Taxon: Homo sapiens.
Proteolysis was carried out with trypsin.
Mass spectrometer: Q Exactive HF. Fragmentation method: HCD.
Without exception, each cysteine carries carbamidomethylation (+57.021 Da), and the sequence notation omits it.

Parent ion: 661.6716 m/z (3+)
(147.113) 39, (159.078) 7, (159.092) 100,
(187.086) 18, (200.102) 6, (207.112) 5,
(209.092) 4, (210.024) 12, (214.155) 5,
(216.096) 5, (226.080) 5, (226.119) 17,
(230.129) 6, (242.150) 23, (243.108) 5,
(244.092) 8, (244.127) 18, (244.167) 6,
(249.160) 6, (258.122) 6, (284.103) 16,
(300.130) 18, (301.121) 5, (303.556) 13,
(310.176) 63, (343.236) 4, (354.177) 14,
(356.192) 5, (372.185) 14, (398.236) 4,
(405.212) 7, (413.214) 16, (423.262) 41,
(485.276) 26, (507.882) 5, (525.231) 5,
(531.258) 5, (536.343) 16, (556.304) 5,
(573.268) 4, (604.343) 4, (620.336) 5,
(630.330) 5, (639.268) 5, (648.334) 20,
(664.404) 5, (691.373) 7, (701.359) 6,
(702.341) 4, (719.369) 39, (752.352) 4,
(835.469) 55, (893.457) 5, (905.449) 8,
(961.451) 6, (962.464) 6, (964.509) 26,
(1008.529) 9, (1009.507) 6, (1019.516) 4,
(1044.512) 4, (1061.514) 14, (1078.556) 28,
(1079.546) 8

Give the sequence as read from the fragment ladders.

The precursor has m/z 661.6716 and charge 3+, which gives a neutral mass of 1981.993 Da.

y ions read from the C-terminal end; the starting point is water plus a proton (19.018):
y1 147.113: +128.095 = K
y2 310.176: +163.063 = Y
y3 423.262: +113.086 = L/I
y4 536.343: +113.081 = L/I
y5 664.404: +128.061 = Q
y7 835.469: +171.065 = a gap that could be G + N
y8 964.509: +129.040 = E
y9 1078.556: +114.047 = N
Gap from the last y ion to MH+: 904.44 = a gap that this step does not resolve

b series, reading in from the N-terminus, initial value a proton (1.007):
b2 244.127: +243.120 = a gap that could be D + K, or G + W, or R + S
b3 372.185: +128.058 = Q
b4 485.276: +113.091 = L/I
b5 648.334: +163.058 = Y
b6 719.369: +71.035 = A
b7 905.449: +186.080 = W

Sequence with mass gaps: <243.120>QLYAWNE<171.065>QLLYK. Leu and Ile weigh the same, so both are written L.

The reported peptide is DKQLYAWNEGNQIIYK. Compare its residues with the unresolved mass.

243.120 Da is DK, whose residues add up to 243.122.
171.065 Da is GN, whose residues add up to 171.064.
Its calculated mass is 1981.990 Da, and the precursor gives 1981.993.

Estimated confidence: very strong
Labelled peaks: {"147.113": "y1", "159.092": "imm. W", "214.155": "internal-QL-CO", "216.096": "internal-NE-CO", "226.080": "internal-NE-H2O", "226.119": "b2-H2O", "230.129": "internal-AW-CO", "242.150": "internal-QL", "243.108": "internal-NQ", "244.092": "internal-NE", "244.127": "b2", "258.122": "internal-AW", "300.130": "internal-GNQ", "310.176": "y2", "354.177": "b3-H2O", "356.192": "internal-NQI", "372.185": "b3", "405.212": "internal-QLY", "413.214": "internal-GNQI", "423.262": "y3", "485.276": "b4", "531.258": "y9-NH3++", "536.343": "y4", "620.336": "a5", "630.330": "b5-H2O", "648.334": "b5", "664.404": "y5", "691.373": "a6", "701.359": "b6-H2O", "702.341": "b6-NH3", "719.369": "b6", "835.469": "y7", "905.449": "b7", "964.509": "y8", "1061.514": "y9-NH3", "1078.556": "y9"}